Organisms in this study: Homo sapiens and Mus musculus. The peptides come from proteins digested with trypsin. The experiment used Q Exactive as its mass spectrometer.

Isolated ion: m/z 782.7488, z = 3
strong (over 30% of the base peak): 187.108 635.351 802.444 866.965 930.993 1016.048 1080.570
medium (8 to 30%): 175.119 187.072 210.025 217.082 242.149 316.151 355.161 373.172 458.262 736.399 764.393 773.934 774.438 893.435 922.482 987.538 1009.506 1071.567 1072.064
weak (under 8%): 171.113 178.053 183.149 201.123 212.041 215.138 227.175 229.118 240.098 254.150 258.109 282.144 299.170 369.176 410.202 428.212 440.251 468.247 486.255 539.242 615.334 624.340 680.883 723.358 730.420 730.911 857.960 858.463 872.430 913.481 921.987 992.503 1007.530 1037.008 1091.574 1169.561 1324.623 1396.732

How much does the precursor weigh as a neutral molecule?
2345.225 Da; that is (m/z − 1.00728) times 3.

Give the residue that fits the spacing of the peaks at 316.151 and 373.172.
That is a gap of 57.021, so it matches glycine (G) (residue mass 57.021).

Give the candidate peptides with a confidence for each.
  SVEGLQEGSVLRVVEEPYTVR [99%]

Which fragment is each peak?
y16(2+) (930.993), y19(2+) (1080.570), y18(2+) (1016.048), b2 (187.108), y15(2+) (866.965), y14(2+) (802.444), y5 (635.351), y16-17(2+) (922.482), y19-17(2+) (1072.064), y17(2+) (987.538), y1 (175.119), y7 (893.435), b4 (373.172), y6 (764.393), y19-18(2+) (1071.567), b3 (316.151), y13(2+) isotope (774.438), b4-18 (355.161), internal EG (187.072), a5 (458.262), y13(2+) (773.934), internal LQ (242.149), y10(2+) (624.340), y11(2+) (680.883), y8 (992.503), y12(2+) (730.420), b5-18 (468.247), y9 (1091.574), internal VE (229.118), y15-18(2+) isotope (858.463), y16-18(2+) (921.987), internal QE (258.109), y15-18(2+) (857.960), y10-18(2+) (615.334), internal TV (201.123), y18-17(2+) (1007.530), internal GLQ (299.170), internal EGLQ (428.212), internal QE-18 (240.098), internal GL (171.113), b5 (486.255)